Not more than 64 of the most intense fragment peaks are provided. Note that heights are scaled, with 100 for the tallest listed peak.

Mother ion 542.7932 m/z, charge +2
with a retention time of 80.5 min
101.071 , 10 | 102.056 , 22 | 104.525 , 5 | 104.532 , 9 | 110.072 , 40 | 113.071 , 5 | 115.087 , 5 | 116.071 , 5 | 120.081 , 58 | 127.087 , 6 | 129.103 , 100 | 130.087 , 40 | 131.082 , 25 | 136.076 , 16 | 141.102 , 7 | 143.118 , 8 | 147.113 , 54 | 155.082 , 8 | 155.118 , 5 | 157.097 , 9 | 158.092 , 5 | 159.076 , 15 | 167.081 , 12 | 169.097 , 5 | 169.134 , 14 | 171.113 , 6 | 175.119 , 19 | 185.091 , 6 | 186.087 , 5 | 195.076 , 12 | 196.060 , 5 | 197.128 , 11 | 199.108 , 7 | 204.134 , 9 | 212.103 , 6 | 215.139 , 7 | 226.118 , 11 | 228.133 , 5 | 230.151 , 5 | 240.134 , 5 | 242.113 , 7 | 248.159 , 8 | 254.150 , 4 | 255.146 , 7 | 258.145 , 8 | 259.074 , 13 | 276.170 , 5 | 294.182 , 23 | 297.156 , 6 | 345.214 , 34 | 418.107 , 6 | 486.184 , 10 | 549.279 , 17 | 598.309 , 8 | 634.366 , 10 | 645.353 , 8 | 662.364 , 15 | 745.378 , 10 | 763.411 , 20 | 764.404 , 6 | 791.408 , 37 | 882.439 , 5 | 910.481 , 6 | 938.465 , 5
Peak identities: 147.113 y1 +K, 294.182 y2 +F, 549.279 b5, 662.364 b6 +L, 791.408 b7 +E, 129.103 y1-H2O, 130.087 y1-NH3, 276.170 y2-H2O, 634.366 a6, 763.411 a7, 102.056 imm E, 120.081 imm F, 136.076 imm Y
Match: RGYTALEFK
Match confidence: confident, 99%
Formula: C50H77N13O14
Calculated mass: 1083.5713 Da
Precursor error: +0.5 ppm
Cleavages seen: 4 of 8
Source protein: tRNA-2-methylthio-N(6)-dimethylallyladenosine synthase (miaB, Q7WMN3)
Order not fixed by the main ion series: R1-A5

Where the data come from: organism=Bordetella bronchiseptica. For digestion, trypsin was used. Instrument used: Q Exactive.